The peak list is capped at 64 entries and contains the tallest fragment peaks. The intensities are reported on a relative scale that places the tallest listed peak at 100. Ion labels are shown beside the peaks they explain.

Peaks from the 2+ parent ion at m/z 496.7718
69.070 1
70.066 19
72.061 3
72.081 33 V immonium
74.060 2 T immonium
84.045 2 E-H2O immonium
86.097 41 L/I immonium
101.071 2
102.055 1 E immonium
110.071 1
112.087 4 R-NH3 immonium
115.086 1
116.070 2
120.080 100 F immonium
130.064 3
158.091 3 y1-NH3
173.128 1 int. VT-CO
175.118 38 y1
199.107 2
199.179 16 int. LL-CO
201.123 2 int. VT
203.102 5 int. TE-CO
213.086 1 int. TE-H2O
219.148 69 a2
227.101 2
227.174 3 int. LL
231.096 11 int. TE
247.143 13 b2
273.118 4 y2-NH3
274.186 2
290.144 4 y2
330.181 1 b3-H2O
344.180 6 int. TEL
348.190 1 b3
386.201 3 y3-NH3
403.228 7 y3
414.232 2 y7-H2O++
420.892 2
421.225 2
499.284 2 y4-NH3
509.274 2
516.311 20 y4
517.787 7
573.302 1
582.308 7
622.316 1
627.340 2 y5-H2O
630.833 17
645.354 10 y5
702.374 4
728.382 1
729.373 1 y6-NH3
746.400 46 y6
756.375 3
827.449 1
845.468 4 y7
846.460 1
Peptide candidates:
- FVTELLDR, probability 99%
Modified residues: none | Elemental formula: C45H73N11O14 | Calculated monoisotopic mass: 991.5338 Da | Precursor error: -4.8 ppm | Intensity explained: 84% | Backbone bonds with an ion: 7 of 7 | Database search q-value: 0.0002 | From protein: Nitrogen regulatory protein P-II (glnB, A0A0K2GFB2) | Location: 23-30 | Protein's organism: Nitrospira moscoviensis | Stretches of unproven order: none

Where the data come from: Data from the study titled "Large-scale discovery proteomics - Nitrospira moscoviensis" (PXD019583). The origin of the sample is Nitrospira moscoviensis. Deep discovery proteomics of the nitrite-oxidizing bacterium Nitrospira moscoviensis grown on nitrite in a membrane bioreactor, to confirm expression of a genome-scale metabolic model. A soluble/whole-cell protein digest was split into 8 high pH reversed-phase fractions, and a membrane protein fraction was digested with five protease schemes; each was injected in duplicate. Sample conditions: run type: fraction series; strain: M-1; genome: NZ_CP011801.1; material: cells; medium: NOB mineral salts medium with nitrite; setting: membrane bioreactor, steady state; extract: soluble protein fraction, high pH reversed-phase fractionated; fraction: high pH fraction 5. Proteins were proteolysed with trypsin. The measurements were made on Q Exactive.